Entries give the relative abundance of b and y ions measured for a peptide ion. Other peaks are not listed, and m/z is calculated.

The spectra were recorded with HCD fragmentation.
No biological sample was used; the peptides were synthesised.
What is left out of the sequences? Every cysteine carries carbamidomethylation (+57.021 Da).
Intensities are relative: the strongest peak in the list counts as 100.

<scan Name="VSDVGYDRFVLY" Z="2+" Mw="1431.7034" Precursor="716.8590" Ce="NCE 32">
<mz_array>182.08 187.11 295.17 302.13 697.40 812.43 975.49 1032.51 1039.48 1131.58 1138.55 1246.61 1333.64</mz_array>
<intensity_array>33 33 30 35 10 14 20 100 30 26 29 14 14</intensity_array>
<label>"y1" "b2" "y2" "b3" "y5" "y6" "y7" "y8" "b9" "y9" "b10" "y10" "y11"</label>
</scan>

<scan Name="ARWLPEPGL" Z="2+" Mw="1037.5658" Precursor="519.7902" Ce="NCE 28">
<mz_array>132.10 189.12 228.15 286.18 312.68 377.21 414.22 454.24 512.27 527.31 624.36 753.40 907.48</mz_array>
<intensity_array>3 2 2 82 3 2 2 1 3 24 2 100 8</intensity_array>
<label>"y1" "y2" "b2" "y3" "b5^2" "b6^2" "b3" "b8^2" "y5" "b4" "b5" "b6" "b8"</label>
</scan>

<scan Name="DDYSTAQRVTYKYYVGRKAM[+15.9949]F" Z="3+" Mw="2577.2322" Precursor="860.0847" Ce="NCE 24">
<mz_array>166.09 384.16 394.12 569.26 575.79 639.84 721.37 725.38 796.37 821.43 824.44 877.90 927.44 963.51 987.51 999.02 1049.55 1093.06 1098.05 1133.57 1137.52 1150.57 1300.58</mz_array>
<intensity_array>13 11 15 11 54 28 13 37 100 17 39 33 15 20 48 20 17 30 17 15 30 35 28</intensity_array>
<label>"y1" "y3" "b3" "b10^2" "y9^2" "y10^2" "y11^2" "y6" "b13^2" "y13^2" "y7" "b14^2" "b15^2" "y15^2" "y8" "y16^2" "y17^2" "y18^2" "b18^2" "b19^2" "b10" "y9" "b11"</label>
</scan>

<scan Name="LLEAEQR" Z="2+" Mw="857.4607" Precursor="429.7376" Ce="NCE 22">
<mz_array>175.12 227.18 303.18 356.22 373.20 432.22 503.26 632.30 745.38</mz_array>
<intensity_array>2 34 5 4 6 5 21 100 16</intensity_array>
<label>"y1" "b2" "y2" "b3" "y6^2" "y3" "y4" "y5" "y6"</label>
</scan>

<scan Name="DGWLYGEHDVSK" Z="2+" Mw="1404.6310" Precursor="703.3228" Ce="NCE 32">
<mz_array>147.11 173.06 234.14 333.21 359.14 386.19 448.24 467.72 472.22 524.26 585.30 617.30 635.28 645.81 692.30 714.34 771.36 934.43 958.41 1047.51 1073.43 1172.50 1259.53</mz_array>
<intensity_array>8 3 21 7 100 2 12 9 16 10 21 4 2 4 1 6 59 90 2 40 6 3 2</intensity_array>
<label>"y1" "b2" "y2" "y3" "b3" "y7^2" "y4" "y8^2" "b4" "y9^2" "y5" "y10^2" "b5" "y11^2" "b6" "y6" "y7" "y8" "b8" "y9" "b9" "b10" "b11"</label>
</scan>